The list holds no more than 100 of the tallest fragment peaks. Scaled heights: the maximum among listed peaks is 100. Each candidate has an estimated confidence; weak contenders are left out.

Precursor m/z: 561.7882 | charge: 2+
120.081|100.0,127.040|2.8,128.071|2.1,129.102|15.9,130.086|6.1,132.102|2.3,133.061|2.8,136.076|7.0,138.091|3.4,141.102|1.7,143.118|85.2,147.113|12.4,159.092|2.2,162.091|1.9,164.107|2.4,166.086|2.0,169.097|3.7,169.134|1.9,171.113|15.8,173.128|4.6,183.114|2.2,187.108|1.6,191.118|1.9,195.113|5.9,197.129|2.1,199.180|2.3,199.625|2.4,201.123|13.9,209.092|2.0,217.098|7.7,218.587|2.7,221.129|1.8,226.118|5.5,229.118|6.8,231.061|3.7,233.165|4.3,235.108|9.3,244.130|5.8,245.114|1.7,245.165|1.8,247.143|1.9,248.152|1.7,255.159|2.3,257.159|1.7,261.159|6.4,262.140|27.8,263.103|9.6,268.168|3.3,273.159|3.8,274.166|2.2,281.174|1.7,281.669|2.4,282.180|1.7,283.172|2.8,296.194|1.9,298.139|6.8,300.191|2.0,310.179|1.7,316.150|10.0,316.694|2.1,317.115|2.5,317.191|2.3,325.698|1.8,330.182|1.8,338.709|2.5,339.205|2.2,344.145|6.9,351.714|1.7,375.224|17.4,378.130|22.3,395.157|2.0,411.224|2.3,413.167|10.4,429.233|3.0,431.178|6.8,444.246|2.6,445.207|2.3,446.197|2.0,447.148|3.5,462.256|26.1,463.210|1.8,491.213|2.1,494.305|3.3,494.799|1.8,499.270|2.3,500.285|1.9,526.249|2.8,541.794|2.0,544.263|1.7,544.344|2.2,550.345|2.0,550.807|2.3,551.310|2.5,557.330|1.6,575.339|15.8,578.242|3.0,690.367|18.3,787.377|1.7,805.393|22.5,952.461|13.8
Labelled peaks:
| m/z | ion |
|---|---|
| 120.081 | imm. F |
| 143.118 | a2 |
| 262.140 | y2 |
| 462.256 | y4 |
| 805.393 | y7 |
| 378.130 | int(FDD) |
| 690.367 | y6 |
| 375.224 | y3 |
| 129.102 | y1-H2O |
| 171.113 | b2 |
| 575.339 | y5 |
| 201.123 | int(LS) |
| 952.461 | y8 |
| 147.113 | y1 |
| 316.150 | int(DLS) |
| 263.103 | int(FD) |
| 235.108 | int(FD-CO) |
| 344.145 | int(DDL) |
| 229.118 | int(DL) |
| 431.178 | int(DDLS) |
| 298.139 | int(DLS-H2O) |
| 261.159 | int(LF) |
| 130.086 | y1-NH3 |
| 244.130 | y2-H2O |
| 173.128 | int(LS-CO) |
| 233.165 | int(LF-CO) |
| 231.061 | int(DD) |
| 429.233 | int(DLSL) |
| 444.246 | y4-H2O |
| 183.114 | int(LS-H2O) |
| 491.213 | int(LFDD) |
| 787.377 | y7-H2O |
| 245.114 | y2-NH3 |
| 557.330 | y5-H2O |
ID: GLFDDLSLDK
ID confidence: secure
PTMs: none; Chemical formula: C50H79N11O18; Error: +1.2 ppm; Intensity explained: 75%; Bond coverage: 8 of 9; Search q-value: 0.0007; Protein match: Uncharacterized protein (AA0117_g12469, A0A177DDF5); Protein positions: 132-141; Observed mass: 1121.562 Da

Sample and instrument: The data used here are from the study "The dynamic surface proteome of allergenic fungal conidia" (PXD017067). Experimental condition: organism: Alternaria alternata; material: resting conidia. Protease: trypsin. Data were collected on Q Exactive.